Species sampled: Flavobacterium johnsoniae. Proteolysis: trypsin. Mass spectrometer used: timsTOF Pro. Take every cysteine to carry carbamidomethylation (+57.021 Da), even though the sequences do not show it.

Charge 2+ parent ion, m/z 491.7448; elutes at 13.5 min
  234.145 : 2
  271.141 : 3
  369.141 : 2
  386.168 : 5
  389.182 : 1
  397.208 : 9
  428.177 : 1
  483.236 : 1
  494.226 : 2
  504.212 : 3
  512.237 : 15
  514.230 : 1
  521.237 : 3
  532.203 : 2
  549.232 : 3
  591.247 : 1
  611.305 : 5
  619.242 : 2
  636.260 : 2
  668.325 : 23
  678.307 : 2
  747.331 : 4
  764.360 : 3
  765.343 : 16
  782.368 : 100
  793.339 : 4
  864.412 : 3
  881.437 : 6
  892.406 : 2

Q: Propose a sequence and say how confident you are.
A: {"TVNGVDYSK": "very strong, 99%"}

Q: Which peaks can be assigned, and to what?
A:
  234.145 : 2 y2+
  271.141 : 3 internal VNG
  369.141 : 2 ?
  386.168 : 5 internal NGVD
  389.182 : 1 ?
  397.208 : 9 y3+
  428.177 : 1 ?
  483.236 : 1 precursor-NH3++
  494.226 : 2 y4-H2O+
  504.212 : 3 ?
  512.237 : 15 y4+
  514.230 : 1 ?
  521.237 : 3 ?
  532.203 : 2 ?
  549.232 : 3 ?
  591.247 : 1 ?
  611.305 : 5 y5+
  619.242 : 2 ?
  636.260 : 2 ?
  668.325 : 23 y6+
  678.307 : 2 ?
  747.331 : 4 ?
  764.360 : 3 y7-H2O+
  765.343 : 16 y7-NH3+
  782.368 : 100 y7+
  793.339 : 4 ?
  864.412 : 3 y8-NH3+
  881.437 : 6 y8+
  892.406 : 2 ?

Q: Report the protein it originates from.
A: TonB-linked outer membrane protein, SusC/RagA family (SAMN05444388_102376, A0A1M5J463), residues 872 to 880; the same sequence is also encoded elsewhere (other genes: 1).

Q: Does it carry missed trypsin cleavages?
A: No.

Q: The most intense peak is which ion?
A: The peak at m/z 782.368 is assigned to y7+, which represents the last 7 residues (NGVDYSK), charge 1+.

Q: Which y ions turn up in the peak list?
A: y2, y3, y4, y5, y6, y7 and y8.